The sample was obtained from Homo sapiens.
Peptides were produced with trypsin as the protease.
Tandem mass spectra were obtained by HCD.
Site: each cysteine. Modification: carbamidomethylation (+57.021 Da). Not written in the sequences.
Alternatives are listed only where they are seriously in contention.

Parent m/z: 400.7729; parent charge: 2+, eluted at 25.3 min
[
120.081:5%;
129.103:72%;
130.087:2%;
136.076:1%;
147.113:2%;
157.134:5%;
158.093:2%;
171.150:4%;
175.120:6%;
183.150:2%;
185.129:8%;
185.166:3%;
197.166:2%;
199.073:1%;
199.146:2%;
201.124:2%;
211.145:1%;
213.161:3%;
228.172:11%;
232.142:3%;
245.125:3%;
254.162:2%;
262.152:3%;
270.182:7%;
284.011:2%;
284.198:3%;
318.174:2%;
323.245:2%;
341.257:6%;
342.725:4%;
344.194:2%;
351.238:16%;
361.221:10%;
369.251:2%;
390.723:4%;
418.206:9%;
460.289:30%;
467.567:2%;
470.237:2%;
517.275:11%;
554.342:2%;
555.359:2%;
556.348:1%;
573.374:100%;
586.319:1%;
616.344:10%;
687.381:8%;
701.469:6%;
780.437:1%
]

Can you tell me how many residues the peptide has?
Length: 7 residues.

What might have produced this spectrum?
VKLVVSR, probability 99%

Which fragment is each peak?
y1-NH3 = 158.093; internal-VV-CO = 171.150; y1 = 175.120; internal-LV-CO = 185.166; internal-VV = 199.146; b2-NH3 = 211.145; internal-LV = 213.161; b2 = 228.172; y2-NH3 = 245.125; y2 = 262.152; b3-H2O = 323.245; b3 = 341.257; y6-NH3 2+ = 342.725; y3-NH3 = 344.194; y6 2+ = 351.238; y3 = 361.221; y4 = 460.289; y5-H2O = 555.359; y5-NH3 = 556.348; y5 = 573.374; y6 = 701.469

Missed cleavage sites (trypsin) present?
n = 1; after K2.